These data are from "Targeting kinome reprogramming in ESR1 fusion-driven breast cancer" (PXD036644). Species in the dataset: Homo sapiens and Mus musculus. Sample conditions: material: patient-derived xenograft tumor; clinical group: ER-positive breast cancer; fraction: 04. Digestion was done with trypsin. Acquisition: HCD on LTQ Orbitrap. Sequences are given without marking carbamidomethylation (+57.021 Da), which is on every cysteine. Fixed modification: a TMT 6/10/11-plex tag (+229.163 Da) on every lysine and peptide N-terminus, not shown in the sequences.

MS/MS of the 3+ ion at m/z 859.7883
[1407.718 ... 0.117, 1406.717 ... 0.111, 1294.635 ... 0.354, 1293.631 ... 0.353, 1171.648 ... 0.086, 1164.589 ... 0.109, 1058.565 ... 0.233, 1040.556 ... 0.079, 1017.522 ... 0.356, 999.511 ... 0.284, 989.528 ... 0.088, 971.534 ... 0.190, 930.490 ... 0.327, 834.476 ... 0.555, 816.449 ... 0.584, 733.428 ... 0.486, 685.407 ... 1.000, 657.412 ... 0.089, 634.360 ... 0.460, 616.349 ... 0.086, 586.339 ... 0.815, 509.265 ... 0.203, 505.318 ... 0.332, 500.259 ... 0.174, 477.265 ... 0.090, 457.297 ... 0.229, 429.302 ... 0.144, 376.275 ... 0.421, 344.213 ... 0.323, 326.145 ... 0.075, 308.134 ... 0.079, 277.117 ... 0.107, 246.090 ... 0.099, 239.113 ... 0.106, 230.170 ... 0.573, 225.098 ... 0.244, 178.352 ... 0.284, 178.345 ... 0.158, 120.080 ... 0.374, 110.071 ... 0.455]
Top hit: NIEVMNSFELLSHTVEEK
P(correct): 99%
Close rivals: -
Chemical formula: C108[13C]8H187N25[15N]2O36S | Matched intensity: 93% | Backbone bonds with an ion: 17 of 17 | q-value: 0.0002
Annotated peaks: imm H at 110.071, imm F at 120.080, internal SH at 225.098, whole tag at 230.170, internal HT at 239.113, internal MN at 246.090, internal FE at 277.117, internal SHT-H2O at 308.134, internal SHT at 326.145, b(1) at 344.213, y(1) at 376.275, a(2) at 429.302, b(2) at 457.297, y(6)-H2O²⁺ at 477.265, y(2) at 505.318, b(3) at 586.339, y(3)-H2O at 616.349, y(3) at 634.360, a(4) at 657.412, b(4) at 685.407, y(4) at 733.428, b(5) at 816.449, y(5) at 834.476, b(6) at 930.490, y(6) at 971.534, a(7) at 989.528, b(7)-H2O at 999.511, b(7) at 1017.522, y(7)-H2O at 1040.556, y(7) at 1058.565, b(8) at 1164.589, y(8) at 1171.648, b(9) at 1293.631, b(9) 13C at 1294.635, b(10) at 1406.717, b(10) 13C at 1407.718